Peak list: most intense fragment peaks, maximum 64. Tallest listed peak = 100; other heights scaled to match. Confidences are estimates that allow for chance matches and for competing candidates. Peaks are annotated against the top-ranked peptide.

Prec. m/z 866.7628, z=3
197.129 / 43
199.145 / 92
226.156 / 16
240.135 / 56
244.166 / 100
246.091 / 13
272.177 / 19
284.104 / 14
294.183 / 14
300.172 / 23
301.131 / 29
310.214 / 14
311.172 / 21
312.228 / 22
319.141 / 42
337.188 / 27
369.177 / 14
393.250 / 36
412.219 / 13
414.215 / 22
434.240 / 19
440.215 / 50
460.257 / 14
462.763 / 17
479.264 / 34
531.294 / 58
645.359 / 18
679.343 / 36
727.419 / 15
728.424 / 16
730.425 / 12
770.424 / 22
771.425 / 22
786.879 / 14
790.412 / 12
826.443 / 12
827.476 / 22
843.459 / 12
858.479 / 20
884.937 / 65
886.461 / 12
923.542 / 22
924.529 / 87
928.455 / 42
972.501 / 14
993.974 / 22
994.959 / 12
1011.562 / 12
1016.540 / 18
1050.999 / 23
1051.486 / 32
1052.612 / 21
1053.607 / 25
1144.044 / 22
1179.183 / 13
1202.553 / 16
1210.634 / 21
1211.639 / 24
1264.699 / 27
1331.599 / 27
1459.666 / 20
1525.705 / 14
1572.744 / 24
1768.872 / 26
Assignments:
m/z 244.166: y2
m/z 843.459: y7
m/z 972.501: y8
m/z 1202.553: y10
m/z 1331.599: y11
m/z 1459.666: y12
m/z 1572.744: y13
m/z 786.879: y13(2+)
m/z 1768.872: y15
m/z 884.937: y15(2+)
m/z 928.455: y16(2+)
m/z 993.974: y17(2+)
m/z 1050.999: y18(2+)
m/z 1144.044: y19(2+)
m/z 199.145: b2
m/z 312.228: b3
m/z 226.156: y2-H2O
m/z 826.443: y7-NH3
m/z 310.214: internal PVL
m/z 414.215: internal IWN
Ranked matches:
1. VVIWNMSPVLQEDDEKDENIPK | very high, 99%
Modifications: none
Calculated mass: 2597.2683 Da
Mass error: -0.7 ppm
Explained intensity: 36%
Bonds covered: 13 of 21
Observed mass: 2597.267 Da

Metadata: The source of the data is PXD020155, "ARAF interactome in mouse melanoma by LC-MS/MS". Sample source (organism): Mus musculus. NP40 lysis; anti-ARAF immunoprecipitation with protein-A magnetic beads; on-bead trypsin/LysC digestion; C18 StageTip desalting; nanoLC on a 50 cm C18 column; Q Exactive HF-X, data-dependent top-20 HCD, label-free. Sample conditions: strain: NRAS-mutated mouse melanoma cells; material: cultured melanoma cells; medium: HAM F-12 with 10% fetal bovine serum; extract: anti-ARAF immunoprecipitation, on-bead tryptic digest. The sample was digested using trypsin. Note that the data were acquired on Q Exactive HF-X with HCD fragmentation.